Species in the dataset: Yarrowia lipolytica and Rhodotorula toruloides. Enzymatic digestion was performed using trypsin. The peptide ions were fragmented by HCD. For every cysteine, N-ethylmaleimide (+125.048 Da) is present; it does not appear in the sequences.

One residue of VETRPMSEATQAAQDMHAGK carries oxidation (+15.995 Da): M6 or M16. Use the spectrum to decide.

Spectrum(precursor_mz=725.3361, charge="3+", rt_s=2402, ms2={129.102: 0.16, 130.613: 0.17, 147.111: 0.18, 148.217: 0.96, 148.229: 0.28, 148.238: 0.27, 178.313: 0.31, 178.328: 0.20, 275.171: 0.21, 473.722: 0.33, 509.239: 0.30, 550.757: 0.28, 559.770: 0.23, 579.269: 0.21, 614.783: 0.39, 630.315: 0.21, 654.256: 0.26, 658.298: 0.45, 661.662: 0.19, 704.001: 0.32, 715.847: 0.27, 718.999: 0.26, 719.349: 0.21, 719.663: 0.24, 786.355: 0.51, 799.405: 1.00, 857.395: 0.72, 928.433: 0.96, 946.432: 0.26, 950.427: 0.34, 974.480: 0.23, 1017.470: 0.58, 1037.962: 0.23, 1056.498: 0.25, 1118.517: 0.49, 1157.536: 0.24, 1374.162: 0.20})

The site turns out to be M6: VETRPM(+15.99)SEATQAAQDMHAGK. Fits M6, not M16: y8 at 857.395, y9 at 928.433 and b9 at 1017.470.

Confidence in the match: very likely
Fragment annotation:
m/z 928.433: y9
m/z 857.395: y8
m/z 1017.470: b9
m/z 786.355: y7
m/z 1118.517: b10
m/z 658.298: y6
m/z 614.783: y12^2
m/z 950.427: b17^2
m/z 473.722: b8^2
m/z 704.001: parent-64^3
m/z 509.239: b9^2
m/z 550.757: b10-18^2
m/z 946.432: b8
m/z 1056.498: y10
m/z 1157.536: y11
m/z 719.663: parent-17^3
m/z 559.770: b10^2
m/z 1037.962: y19^2
m/z 579.269: y11^2
m/z 275.171: y3
m/z 147.111: y1
m/z 129.102: y1-18